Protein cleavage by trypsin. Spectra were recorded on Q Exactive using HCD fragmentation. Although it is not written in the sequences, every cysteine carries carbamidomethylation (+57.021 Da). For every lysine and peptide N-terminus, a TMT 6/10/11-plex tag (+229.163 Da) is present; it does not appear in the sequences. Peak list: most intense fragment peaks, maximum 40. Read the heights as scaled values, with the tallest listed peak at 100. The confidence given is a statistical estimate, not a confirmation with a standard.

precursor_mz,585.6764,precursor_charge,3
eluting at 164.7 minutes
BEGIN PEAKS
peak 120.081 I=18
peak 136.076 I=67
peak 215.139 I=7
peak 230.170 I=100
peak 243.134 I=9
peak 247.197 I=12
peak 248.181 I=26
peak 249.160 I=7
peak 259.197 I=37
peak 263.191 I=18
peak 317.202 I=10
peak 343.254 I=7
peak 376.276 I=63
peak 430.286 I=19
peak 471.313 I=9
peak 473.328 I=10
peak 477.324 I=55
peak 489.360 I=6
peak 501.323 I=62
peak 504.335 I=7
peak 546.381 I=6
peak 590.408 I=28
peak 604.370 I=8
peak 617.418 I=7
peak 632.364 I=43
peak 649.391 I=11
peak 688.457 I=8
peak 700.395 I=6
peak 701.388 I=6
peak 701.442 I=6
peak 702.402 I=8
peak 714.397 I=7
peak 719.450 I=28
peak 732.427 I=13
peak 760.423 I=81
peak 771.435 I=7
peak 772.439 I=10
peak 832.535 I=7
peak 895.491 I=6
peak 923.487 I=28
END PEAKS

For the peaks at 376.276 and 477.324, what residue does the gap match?
Peak-to-peak difference 101.048; matches threonine (T), residue mass 101.048.

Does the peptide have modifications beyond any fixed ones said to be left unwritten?
No modification to report.

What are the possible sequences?
1. SIAMQYLELTK	very strong, 99%

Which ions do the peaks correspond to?
136.08 imm. Y; 215.14 LT internal; 230.17 tag ion; 243.13 LE internal; 317.20 b1; 376.28 y1; 430.29 b2; 473.33 a3; 477.32 y2; 501.32 b3; 590.41 y3; 604.37 a4; 632.36 b4; 701.44 y4-H2O; 719.45 y4; 732.43 a5; 760.42 b5; 832.54 y5; 895.49 a6; 923.49 b6

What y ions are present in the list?
y1, y2, y3, y4 and y5.

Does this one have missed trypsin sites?
The peptide contains none.